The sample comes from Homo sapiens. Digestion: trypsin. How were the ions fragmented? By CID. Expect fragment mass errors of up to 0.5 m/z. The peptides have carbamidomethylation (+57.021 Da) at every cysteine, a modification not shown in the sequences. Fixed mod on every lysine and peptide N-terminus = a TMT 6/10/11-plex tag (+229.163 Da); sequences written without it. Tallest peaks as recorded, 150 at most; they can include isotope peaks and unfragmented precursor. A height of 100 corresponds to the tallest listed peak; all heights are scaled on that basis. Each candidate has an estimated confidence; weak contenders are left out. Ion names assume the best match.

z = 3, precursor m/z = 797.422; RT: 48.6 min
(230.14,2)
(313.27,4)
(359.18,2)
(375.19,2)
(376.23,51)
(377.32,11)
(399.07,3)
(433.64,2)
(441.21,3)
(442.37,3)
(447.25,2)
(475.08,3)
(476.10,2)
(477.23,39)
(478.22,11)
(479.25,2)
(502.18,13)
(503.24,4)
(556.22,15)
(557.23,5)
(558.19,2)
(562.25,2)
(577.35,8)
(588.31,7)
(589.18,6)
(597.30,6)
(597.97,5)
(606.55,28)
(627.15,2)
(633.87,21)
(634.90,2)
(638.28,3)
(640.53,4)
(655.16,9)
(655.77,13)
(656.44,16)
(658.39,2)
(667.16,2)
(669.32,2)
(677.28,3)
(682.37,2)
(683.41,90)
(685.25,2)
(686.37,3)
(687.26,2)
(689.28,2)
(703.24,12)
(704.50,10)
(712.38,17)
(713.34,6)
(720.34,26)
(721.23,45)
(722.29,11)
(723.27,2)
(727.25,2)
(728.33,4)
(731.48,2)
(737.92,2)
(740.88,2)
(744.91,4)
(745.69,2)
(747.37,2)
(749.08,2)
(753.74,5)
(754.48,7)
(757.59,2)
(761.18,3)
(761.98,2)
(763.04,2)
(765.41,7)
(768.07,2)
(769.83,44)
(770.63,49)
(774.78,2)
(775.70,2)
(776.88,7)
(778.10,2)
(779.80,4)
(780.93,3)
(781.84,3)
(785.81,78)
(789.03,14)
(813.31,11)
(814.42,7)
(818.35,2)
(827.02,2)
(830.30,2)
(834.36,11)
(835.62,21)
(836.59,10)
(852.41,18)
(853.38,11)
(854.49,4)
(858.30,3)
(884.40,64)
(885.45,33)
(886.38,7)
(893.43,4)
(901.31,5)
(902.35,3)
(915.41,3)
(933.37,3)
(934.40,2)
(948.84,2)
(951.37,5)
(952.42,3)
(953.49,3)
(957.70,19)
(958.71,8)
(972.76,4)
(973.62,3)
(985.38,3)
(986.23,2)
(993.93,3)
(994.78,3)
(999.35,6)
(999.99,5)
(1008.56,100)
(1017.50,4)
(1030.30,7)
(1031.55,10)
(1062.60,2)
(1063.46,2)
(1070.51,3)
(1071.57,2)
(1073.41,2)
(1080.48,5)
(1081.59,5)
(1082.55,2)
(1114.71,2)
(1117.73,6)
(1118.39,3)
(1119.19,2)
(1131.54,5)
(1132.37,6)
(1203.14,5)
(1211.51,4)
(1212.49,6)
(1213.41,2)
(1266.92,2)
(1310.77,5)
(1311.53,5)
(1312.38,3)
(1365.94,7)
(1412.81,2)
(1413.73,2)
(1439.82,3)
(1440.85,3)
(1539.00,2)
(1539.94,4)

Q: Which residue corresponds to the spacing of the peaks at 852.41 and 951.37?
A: Observed difference: 98.96. Matching residue: valine (V). Residue mass: 99.07.

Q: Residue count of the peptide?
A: 18 amino acid residues.

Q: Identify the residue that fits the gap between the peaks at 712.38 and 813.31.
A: For a gap of 100.93, the match is threonine (T), with residue mass 101.05.

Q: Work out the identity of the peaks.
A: y1+ (376.23); y2+ (477.23); y4+ (721.23); y5+ (852.41); y6+ (951.37); y7+ (1080.48); y9++ (655.16); b3+ (502.18); b5+ (712.38); b6+ (813.31); b7+ (884.40); b10+ (1211.51); b10++ (606.55); b11++ (655.77); b12++ (720.34); b13++ (769.83); b14++ (835.62); b16++ (957.70); y1-NH3+ (359.18); y3-H2O+ (588.31); y4-H2O+ (703.24); y5-H2O+ (834.36); y1+ M+1 (377.32); y2+ M+1 (478.22); b3+ M+1 (503.24); b5+ M+1 (713.34); y4+ M+1 (722.29); b6+ M+1 (814.42); y5+ M+1 (853.38); b7+ M+1 (885.45); y6+ M+1 (952.42)

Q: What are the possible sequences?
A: SNAPITAPTEVEVMDETK (99%)

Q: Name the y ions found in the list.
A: y1, y2, y4, y5, y6, y7 and y9.